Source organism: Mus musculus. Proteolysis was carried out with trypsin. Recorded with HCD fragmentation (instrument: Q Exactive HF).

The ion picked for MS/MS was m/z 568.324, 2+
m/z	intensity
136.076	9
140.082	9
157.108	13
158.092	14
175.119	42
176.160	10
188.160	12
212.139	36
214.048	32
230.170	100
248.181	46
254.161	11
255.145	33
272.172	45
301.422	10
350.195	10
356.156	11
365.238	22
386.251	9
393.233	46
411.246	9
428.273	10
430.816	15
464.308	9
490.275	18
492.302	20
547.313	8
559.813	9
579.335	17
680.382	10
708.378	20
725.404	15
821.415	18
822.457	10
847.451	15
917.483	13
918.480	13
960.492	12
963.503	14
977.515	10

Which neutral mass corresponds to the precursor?
1134.633 Da [(m/z − 1.00728) × 2].

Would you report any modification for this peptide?
Yes, this peptide has a TMT 6/10/11-plex tag on the N-terminus.

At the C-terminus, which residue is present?
Arginine (R).

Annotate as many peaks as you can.
y1 +R: 175.119
y2 +P: 272.172
y3 +R: 428.273
b1 +(tmt)-Y: 393.233
b2 +V: 492.302
b3 +S: 579.335
b4 +E: 708.378
y1-H2O: 157.108
y1-NH3: 158.092
y2-H2O: 254.161
y2-NH3: 255.145
y3-NH3: 411.246
y6-H2O: 725.404
b5-NH3: 847.451
a1: 365.238
a2: 464.308
a4: 680.382
precursor-NH3^2: 559.813
imm(Y): 136.076
cleaved tag: 230.170

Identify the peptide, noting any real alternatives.
(tmt)-YVSERPR 0.99

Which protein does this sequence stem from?
Brefeldin A-inhibited guanine nucleotide-exchange protein 2 (Arfgef2, A2A5R2), residues 1307 to 1313.

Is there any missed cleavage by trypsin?
Zero.

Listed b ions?
b1, b2, b3 and b4.